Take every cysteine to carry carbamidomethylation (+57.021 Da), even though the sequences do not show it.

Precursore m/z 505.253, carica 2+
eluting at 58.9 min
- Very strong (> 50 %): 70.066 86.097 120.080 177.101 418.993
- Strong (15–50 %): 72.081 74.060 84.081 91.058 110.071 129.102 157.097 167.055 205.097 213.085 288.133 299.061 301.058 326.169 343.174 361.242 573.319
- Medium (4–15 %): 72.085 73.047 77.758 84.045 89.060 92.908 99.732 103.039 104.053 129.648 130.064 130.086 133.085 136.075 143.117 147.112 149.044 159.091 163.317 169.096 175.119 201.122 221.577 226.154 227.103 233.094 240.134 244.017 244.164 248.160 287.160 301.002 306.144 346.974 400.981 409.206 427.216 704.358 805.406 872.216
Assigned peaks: 147.112 (y1); 248.160 (y2); 361.242 (y3); 573.319 (y5); 287.160 (y5^2); 704.358 (y6); 805.406 (y7); 205.097 (b2); 306.144 (b3); 129.102 (y1-H2O); 130.086 (y1-NH3); 288.133 (b3-H2O); 177.101 (a2); 213.085 (int. PD); 233.094 (int. TM); 326.169 (int. PDL); 427.216 (int. PDLT); 70.066 (P immonium); 74.060 (T immonium); 84.081 (K-NH3 immonium); 86.097 (L/I immonium); 104.053 (M immonium); 120.080 (F immonium)
Best candidate: GFTMPDLTK
Estimated confidence: almost certain, 99%
Mods: none | Intensity explained: 60% | Backbone bonds with an ion: 6 of 8 | Source protein: AsmA domain-containing protein (NITMOv2_0201, A0A0K2G6P0) | Taxon: Nitrospira moscoviensis | Neutral mass: 1008.491 Da | Order taken from the database: G1-F2, P5-D6

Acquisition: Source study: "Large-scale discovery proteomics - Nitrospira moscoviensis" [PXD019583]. This sample is of Nitrospira moscoviensis origin. The sample: run type: fraction series; strain: M-1; genome: NZ_CP011801.1; material: cells; medium: NOB mineral salts medium with nitrite; setting: membrane bioreactor, steady state; extract: soluble protein fraction, high pH reversed-phase fractionated; fraction: high pH fraction 5. Protease used: trypsin. Measurements were performed with Q Exactive as the instrument.